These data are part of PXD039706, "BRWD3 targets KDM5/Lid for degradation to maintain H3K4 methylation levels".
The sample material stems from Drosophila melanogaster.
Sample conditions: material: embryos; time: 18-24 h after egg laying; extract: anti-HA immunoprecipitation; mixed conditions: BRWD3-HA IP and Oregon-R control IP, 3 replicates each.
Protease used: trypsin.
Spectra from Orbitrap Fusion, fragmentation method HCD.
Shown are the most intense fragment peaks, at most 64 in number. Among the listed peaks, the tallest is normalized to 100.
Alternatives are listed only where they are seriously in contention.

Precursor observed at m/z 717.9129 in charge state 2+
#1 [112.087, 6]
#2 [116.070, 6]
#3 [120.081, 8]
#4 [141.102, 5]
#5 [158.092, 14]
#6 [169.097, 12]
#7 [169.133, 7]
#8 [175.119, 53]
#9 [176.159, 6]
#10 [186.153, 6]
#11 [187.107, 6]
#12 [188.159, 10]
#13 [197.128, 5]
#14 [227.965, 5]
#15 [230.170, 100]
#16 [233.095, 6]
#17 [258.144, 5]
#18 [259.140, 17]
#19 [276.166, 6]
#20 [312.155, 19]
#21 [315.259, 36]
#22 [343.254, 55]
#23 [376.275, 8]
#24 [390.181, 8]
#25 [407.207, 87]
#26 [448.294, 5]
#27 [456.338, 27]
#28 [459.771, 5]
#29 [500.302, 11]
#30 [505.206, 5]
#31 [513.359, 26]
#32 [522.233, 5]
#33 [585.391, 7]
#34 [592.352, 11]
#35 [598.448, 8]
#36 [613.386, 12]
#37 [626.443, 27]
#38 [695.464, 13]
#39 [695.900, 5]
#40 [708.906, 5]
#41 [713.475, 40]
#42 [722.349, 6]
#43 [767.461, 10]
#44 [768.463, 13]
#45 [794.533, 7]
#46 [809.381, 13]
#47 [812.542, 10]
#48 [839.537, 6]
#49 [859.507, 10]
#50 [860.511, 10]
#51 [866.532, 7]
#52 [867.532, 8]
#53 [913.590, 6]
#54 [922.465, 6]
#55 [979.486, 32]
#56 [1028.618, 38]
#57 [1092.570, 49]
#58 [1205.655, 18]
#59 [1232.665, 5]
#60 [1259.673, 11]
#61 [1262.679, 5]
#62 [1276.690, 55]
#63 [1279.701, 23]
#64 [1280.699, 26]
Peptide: (+229.16)-LLGLSVTDMTR [very high, 99%]
Modifications: a TMT 6/10/11-plex tag on the N-terminus
Formula: C59[13C]4H112N15[15N]O19S
Bonds covered: 10 of 10
Peak annotations: R-NH3 immonium (112.087), y1-NH3 (158.092), SV-H2O internal (169.097), y1 (175.119), SV internal (187.107), whole tag (230.170), MT internal (233.095), GLS internal (258.144), y2-NH3 (259.140), y2 (276.166), a1 (315.259), b1 (343.254), y3-NH3 (390.181), y3 (407.207), b2 (456.338), y4-NH3 (505.206), b3 (513.359), y4 (522.233), a4 (598.448), b4 (626.443), b5-H2O (695.464), parent-H2O 2+ (708.906), b5 (713.475), y6 (722.349), b6-H2O (794.533), y7 (809.381), b6 (812.542), b7 (913.590), y8 (922.465), y9 (979.486), b8 (1028.618), y10 (1092.570)